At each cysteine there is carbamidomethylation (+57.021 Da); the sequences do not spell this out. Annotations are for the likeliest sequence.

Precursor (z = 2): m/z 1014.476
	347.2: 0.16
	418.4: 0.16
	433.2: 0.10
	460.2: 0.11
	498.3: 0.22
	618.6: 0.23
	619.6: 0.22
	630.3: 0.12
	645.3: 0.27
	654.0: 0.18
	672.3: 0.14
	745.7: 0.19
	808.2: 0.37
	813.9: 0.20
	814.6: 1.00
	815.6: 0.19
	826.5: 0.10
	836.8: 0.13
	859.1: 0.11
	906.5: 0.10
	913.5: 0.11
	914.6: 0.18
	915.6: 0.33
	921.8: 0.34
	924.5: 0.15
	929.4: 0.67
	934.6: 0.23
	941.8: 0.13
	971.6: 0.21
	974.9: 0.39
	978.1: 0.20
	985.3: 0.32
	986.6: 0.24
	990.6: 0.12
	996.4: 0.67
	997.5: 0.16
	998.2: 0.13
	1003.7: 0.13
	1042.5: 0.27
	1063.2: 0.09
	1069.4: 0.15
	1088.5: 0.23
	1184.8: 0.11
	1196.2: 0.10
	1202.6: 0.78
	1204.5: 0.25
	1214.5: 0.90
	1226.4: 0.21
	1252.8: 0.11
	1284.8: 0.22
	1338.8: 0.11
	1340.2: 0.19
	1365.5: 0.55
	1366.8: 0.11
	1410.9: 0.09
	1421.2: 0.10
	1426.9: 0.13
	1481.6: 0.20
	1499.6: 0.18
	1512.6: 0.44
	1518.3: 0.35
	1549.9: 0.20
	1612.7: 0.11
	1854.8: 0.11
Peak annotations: 418.4 (y4) | 618.6 (y6) | 814.6 (y8) | 929.4 (y9) | 986.6 (y10) | 1202.6 (y12) | 1365.5 (y13) | 1512.6 (y14) | 915.6 (y17++) | 826.5 (b7) | 1042.5 (b9) | 1214.5 (b11) | 1481.6 (b14) | 498.3 (b5-H2O) | 645.3 (b6-H2O) | 808.2 (b7-H2O) | 924.5 (b8-NH3) | 913.5 (a8) | 815.6 (y8 iso1)
Best candidate: TPTSEFYN[+0.9840]TGDPVAQ[+0.9840]SIAK
Match confidence: fairly high
PTMs: deamidation on N8 and deamidation on Q15 | Matched intensity: 47% | Taxon: Serendipita vermifera | Precursor neutral mass: 2026.937 Da

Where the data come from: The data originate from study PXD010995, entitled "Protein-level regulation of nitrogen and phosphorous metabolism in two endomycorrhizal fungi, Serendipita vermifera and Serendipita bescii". Species: Serendipita vermifera MAFF 305830. Sample details: method: 2D LC-MS/MS, LTQ Orbitrap. Proteolysis: trypsin. The fragment scans are low resolution (about ±0.5 m/z).